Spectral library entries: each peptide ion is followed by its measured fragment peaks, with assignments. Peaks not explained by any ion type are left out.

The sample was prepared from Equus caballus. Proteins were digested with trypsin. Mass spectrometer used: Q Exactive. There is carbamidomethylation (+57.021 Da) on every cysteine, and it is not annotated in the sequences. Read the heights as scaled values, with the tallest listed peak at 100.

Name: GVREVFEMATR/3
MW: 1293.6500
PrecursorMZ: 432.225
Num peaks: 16
102.056 15 E immonium
104.053 11 M immonium
120.081 100 F immonium
129.103 52 a2
158.093 5 y1-NH3
175.119 32 y1
276.168 7 y2
347.205 29 y3
442.243 15 b4
478.246 40 y4
513.316 19 a5
541.310 16 b5
589.276 8 y5-H2O
607.290 18 y5
688.380 12 b6
817.418 11 b7
Match confidence: 99%